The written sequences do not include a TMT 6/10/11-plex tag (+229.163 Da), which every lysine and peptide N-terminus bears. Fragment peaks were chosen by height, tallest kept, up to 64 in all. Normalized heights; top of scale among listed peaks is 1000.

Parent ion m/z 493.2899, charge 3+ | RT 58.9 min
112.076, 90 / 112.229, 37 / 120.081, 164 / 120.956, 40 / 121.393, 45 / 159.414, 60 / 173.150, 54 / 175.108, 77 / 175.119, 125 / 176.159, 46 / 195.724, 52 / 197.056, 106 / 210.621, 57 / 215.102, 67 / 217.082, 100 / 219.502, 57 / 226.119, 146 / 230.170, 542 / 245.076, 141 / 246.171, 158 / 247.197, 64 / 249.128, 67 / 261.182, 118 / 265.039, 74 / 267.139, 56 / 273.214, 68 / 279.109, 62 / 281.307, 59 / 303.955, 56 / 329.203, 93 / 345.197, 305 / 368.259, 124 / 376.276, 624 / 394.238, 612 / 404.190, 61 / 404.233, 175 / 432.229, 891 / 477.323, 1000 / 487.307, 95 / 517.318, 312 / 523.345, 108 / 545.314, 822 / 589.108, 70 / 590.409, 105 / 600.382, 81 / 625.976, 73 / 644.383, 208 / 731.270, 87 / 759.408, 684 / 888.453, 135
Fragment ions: 376.276: y1, 477.323: y2, 590.409: y3, 345.197: b1, 432.229: b2, 545.314: b3, 644.383: b4, 759.408: b5, 888.453: b6, 404.233: a2, 517.318: a3, 215.102: int VD, 217.082: int DE-CO, 245.076: int DE, 230.170: whole tag
Peptide call: DSLVDELTK, probability 0.99
PTMs: only the fixed ones
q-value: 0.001

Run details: In terms of species, the sample is from Lathyrus oleraceus subsp. oleraceus. Recorded for this sample: material: seed protein isolate. The proteins underwent trypsin digestion. Recorded with HCD fragmentation (instrument: Q Exactive).